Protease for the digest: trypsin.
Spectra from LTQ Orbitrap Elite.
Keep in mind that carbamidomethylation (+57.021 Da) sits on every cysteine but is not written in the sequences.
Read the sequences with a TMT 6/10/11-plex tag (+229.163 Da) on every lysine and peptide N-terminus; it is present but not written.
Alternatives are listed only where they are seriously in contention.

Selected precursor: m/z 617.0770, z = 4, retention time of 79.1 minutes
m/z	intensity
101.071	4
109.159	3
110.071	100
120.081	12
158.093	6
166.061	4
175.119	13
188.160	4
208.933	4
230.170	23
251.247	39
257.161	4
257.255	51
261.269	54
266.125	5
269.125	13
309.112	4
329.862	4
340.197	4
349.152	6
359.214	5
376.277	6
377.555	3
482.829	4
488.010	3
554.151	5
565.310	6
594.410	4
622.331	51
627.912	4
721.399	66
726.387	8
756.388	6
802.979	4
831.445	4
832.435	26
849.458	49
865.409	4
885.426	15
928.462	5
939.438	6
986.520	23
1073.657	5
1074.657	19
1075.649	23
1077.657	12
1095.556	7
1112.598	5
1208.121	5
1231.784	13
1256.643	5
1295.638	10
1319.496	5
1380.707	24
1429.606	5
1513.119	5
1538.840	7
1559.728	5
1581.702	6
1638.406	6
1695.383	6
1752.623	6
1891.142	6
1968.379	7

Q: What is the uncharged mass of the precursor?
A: Multiplying (m/z − 1.00728) by 4 gives a neutral mass of 2464.279 Da.

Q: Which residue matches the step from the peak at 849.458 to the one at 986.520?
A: The separation is 137.062, consistent with histidine (H) at residue mass 137.059.

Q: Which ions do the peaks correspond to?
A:
m/z 175.119: y1
m/z 565.310: y5
m/z 622.331: y6
m/z 721.399: y7
m/z 849.458: y8
m/z 986.520: y9
m/z 1256.643: y12
m/z 359.214: b1
m/z 1112.598: b8
m/z 1380.707: b11
m/z 158.093: y1-NH3
m/z 257.161: y2-NH3
m/z 831.445: y8-H2O
m/z 832.435: y8-NH3
m/z 756.388: b5-NH3
m/z 885.426: b6-NH3
m/z 1095.556: b8-NH3
m/z 266.125: int. HQ
m/z 269.125: int. PGN
m/z 349.152: int. GSGF
m/z 101.071: Imm-Q
m/z 110.071: Imm-H
m/z 120.081: Imm-F
m/z 230.170: whole tag

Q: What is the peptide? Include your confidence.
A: {"ENSGREPLPGNVHQVGSGFVR": "high"}

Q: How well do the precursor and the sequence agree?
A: Referenced to the computed m/z of 617.0766, the error is +0.6 ppm.

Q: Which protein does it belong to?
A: Protein phosphatase 1 regulatory subunit 32 (MGAL_10B083336, A0A8B6DUH0), residues 86 to 106.

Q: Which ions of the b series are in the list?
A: b1, b8 and b11.